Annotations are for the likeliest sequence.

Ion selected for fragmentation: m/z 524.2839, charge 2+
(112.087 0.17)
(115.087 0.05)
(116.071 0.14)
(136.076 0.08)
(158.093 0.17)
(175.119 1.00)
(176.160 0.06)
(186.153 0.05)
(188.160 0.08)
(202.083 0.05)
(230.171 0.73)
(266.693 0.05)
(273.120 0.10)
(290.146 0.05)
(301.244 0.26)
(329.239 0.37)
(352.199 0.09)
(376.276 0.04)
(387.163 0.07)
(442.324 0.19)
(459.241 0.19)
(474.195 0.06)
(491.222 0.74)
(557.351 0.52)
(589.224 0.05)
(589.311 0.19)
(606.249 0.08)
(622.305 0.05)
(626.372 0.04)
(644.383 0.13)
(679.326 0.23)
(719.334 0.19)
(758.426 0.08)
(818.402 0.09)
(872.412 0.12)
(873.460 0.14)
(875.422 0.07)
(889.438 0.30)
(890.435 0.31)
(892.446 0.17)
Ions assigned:
y(1) +R	175.119
y(2) +D	290.146
y(4) +SN	491.222
y(5) +D	606.249
y(6) +I	719.334
b(1) +[TMT6plex]-V	329.239
b(2) +I	442.324
b(3) +D	557.351
b(4) +S	644.383
b(5) +N	758.426
b(6) +D	873.460
y(1)-NH3	158.093
y(2)-NH3	273.120
y(3)-NH3	387.163
y(4)-NH3	474.195
y(5)-NH3	589.224
b(4)-H2O	626.372
a(1)	301.244
internal SN	202.083
immonium R-NH3	112.087
tag ion	230.171
Top candidate: [TMT6plex]-VIDSNDR (prob. 0.99)
PTMs: a TMT 6/10/11-plex tag on the N-terminus | Chemical formula: C40[13C]4H75N12[15N]O16 | Precursor error: -2.6 ppm | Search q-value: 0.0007 | Cleavage: one end was not made by the enzyme

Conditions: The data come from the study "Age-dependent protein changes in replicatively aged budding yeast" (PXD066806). Taxonomy: Saccharomyces cerevisiae. The study asks which nuclear proteins change in abundance in the earliest stages of replicative aging in budding yeast. Nuclei from young daughter cells (about 0-2 generations) and moderately aged mother cells (about 6-7 generations) from mini-chemostat aging devices were compared by TMT proteomics, with 5 biological replicates per group multiplexed together. Digestion protease: trypsin. The measurements were made on Q Exactive.